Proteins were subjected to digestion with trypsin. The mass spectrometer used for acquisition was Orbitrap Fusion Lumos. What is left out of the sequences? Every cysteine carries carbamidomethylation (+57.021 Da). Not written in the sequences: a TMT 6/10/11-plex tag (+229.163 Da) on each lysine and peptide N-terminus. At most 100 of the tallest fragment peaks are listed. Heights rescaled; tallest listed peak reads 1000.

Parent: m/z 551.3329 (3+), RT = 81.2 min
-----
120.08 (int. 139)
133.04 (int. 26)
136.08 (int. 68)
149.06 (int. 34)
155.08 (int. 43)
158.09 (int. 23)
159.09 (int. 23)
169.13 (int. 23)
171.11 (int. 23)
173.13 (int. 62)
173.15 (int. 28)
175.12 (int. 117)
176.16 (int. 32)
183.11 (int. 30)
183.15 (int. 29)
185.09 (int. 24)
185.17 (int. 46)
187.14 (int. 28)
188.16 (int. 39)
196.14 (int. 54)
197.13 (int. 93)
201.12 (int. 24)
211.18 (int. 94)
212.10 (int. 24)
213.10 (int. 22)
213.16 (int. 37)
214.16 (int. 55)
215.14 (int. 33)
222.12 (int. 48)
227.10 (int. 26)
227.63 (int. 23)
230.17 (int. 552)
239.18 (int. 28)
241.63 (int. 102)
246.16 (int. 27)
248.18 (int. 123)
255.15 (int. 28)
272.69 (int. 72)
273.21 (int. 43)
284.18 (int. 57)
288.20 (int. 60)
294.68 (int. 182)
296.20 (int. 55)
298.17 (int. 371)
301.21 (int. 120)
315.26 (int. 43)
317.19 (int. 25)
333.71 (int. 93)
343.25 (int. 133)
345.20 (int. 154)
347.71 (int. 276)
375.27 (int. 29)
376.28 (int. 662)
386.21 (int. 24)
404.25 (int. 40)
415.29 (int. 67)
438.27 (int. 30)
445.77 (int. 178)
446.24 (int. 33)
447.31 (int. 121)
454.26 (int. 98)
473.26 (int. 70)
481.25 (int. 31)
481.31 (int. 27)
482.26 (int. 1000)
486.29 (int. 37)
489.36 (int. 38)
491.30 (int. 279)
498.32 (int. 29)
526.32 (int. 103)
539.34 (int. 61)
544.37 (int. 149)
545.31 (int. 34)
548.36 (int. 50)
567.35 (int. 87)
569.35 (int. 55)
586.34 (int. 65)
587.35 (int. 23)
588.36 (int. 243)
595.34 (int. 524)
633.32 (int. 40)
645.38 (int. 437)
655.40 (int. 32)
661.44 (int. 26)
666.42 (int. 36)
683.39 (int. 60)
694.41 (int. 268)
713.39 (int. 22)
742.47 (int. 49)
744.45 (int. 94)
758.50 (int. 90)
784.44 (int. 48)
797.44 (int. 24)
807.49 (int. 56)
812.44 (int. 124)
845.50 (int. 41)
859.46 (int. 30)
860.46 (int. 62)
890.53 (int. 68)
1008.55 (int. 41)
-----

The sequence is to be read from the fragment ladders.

With m/z 551.3329 and charge 3+, the precursor has a neutral mass of 1650.977 Da.

y ladder, read from the C-terminal end, beginning with water plus a proton (19.018):
y1 376.28: +357.26 = K(+229.16)
y2 491.30: +115.02 = D
y3 588.36: +97.06 = P
y4 645.38: +57.02 = G
y5 744.45: +99.07 = V
y6 845.50: +101.05 = T
From the last y ion up to MH+: 806.48 = a gap, left open

We read the b series from the N-terminus, starting from a proton (1.007):
b1 345.20: +344.19 = D with the terminal +229.16
b2 482.26: +137.06 = H
b3 595.34: +113.08 = L/I
b4 694.41: +99.07 = V
b5 807.49: +113.08 = L/I

The matching sequence is DHIVLTVGPDK, which has a calculated mass of 1650.971 Da. The steps do not tell L from I, so the letters chosen there are not shown by the ladders.

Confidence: 0.99
Assigned peaks: 155.08 [internal-GP]; 173.13 [internal-TV-CO]; 183.11 [internal-TV-H2O]; 185.17 [internal-IV-CO]; 187.14 [internal-LT-CO]; 197.13 [internal-LT-H2O]; 201.12 [internal-TV]; 213.16 [internal-IV]; 215.14 [internal-LT]; 230.17 [intact tag]; 241.63 [b2^2]; 246.16 [y2^2]; 294.68 [y3^2]; 298.17 [b3^2]; 345.20 [b1]; 347.71 [b4^2]; 376.28 [y1]; 404.25 [b5^2]; 445.77 [b6-H2O^2]; 454.26 [a2]; 482.26 [b2]; 491.30 [y2]; 567.35 [a3]; 588.36 [y3]; 595.34 [b3]; 645.38 [y4]; 666.42 [a4]; 694.41 [b4]; 744.45 [y5]; 807.49 [b5]; 845.50 [y6]; 890.53 [b6-H2O]